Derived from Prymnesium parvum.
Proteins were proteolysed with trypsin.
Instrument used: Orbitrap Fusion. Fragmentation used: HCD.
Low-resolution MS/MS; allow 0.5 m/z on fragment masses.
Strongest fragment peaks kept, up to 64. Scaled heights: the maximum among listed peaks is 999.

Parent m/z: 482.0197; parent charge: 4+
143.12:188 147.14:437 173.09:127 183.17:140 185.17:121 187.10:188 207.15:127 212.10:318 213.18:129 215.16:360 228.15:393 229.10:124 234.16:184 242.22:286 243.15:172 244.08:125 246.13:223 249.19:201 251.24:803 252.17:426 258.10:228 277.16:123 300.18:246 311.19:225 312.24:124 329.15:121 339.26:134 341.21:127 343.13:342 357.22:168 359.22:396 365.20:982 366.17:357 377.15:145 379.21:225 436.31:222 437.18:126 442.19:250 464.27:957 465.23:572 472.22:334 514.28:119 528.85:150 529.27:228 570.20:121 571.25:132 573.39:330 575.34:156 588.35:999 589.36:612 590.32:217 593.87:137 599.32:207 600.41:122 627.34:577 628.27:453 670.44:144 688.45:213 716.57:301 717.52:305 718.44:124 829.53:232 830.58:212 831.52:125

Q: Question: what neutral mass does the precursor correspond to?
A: In daltons, 1924.050, from (m/z − 1.00728) × 4.

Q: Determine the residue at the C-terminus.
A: Lysine, written K.

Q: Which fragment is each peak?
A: {"y5": 588.35, "b3": 365.20, "b4": 464.27, "b2": 251.24, "b5": 627.34, "y1": 147.14, "y3-H2O": 359.22, "y2-H2O": 228.15, "y6": 716.57, "y7": 829.53, "y2 or y4++": 246.13, "a4": 436.31, "y10++": 528.85, "y3": 377.15, "b3++": 183.17}

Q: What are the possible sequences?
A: LHNVYLEGAVLKPNMVK (prob. 0.99)

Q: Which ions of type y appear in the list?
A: y1, y3, y5, y6, y7 and y10.

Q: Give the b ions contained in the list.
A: b2, b3, b4 and b5.

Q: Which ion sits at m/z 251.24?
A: Peak m/z 251.24 -> b2: the first 2 residues (LH), charge 1+.

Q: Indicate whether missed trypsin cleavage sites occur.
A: It has none.